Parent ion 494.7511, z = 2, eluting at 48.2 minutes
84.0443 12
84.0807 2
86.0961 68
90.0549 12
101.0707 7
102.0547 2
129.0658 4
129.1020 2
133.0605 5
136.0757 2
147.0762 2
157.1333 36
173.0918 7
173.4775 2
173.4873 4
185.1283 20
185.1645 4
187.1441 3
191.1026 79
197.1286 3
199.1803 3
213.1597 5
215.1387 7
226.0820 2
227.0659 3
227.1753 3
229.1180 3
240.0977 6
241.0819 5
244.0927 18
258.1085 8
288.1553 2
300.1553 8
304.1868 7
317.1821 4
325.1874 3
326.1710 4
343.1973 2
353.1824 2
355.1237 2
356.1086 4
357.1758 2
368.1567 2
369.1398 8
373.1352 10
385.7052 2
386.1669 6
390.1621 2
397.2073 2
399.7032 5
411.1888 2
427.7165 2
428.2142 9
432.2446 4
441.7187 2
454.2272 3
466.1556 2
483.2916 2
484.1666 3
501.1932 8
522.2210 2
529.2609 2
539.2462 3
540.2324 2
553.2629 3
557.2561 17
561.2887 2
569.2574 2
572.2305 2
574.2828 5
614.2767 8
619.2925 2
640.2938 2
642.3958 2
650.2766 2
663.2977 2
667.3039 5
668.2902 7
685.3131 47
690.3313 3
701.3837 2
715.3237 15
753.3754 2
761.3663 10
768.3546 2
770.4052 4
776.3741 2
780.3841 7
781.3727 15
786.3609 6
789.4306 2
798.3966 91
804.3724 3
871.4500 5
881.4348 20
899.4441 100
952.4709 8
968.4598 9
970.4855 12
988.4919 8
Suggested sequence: ALDQEQITA
Est. probability: 99%
Modified residues: none
Chemical formula: C41H69N11O17
Precursor error: +0.4 ppm
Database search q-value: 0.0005
Source protein: Protein PRRC2C (PRRC2C, Q9Y520)
Organism: Homo sapiens
Residues the ladder does not order: A1-L2
Ion assignments: 90.0549 -> y1 +A, 191.1026 -> y2 +T, 304.1868 -> y3 +I, 432.2446 -> y4 +Q, 561.2887 -> y5 +E, 804.3724 -> y7 +DQ, 185.1283 -> b2 +AL, 300.1553 -> b3 +D, 428.2142 -> b4 +Q, 557.2561 -> b5 +E, 685.3131 -> b6 +Q, 798.3966 -> b7 +I, 899.4441 -> b8 +T, 173.0918 -> y2-H2O, 786.3609 -> y7-H2O, 411.1888 -> b4-NH3, 539.2462 -> b5-H2O, 540.2324 -> b5-NH3, 667.3039 -> b6-H2O, 668.2902 -> b6-NH3, 780.3841 -> b7-H2O, 781.3727 -> b7-NH3, 881.4348 -> b8-H2O, 157.1333 -> a2, 529.2609 -> a5, 770.4052 -> a7, 871.4500 -> a8, 988.4919 -> parent, 187.1441 -> IT-CO internal, 197.1286 -> IT-H2O internal, 215.1387 -> IT internal, 229.1180 -> LD internal, 240.0977 -> QE-H2O internal, 244.0927 -> DQ internal, 258.1085 -> QE internal, 325.1874 -> QIT-H2O internal, 343.1973 -> QIT internal, 355.1237 -> DQE-H2O internal, 357.1758 -> LDQ internal, 368.1567 -> QEQ-H2O internal, 373.1352 -> DQE internal, 386.1669 -> QEQ internal, 501.1932 -> DQEQ internal, 84.0443 -> immonium E-H2O, 86.0961 -> immonium L/I, 101.0707 -> immonium Q, 102.0547 -> immonium E

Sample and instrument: Origin (species): Homo sapiens. Experimental condition: run type: fraction series; strain: SK-N-MC expressing HLA-A*02:01; material: cells; health: Ewing sarcoma; treatment: untreated; extract: HLA class I peptides (bb7.2 immunoprecipitation); fraction: 2. The peptides under study were measured in the absence of a protease digestion step. Acquisition was done on Orbitrap Fusion.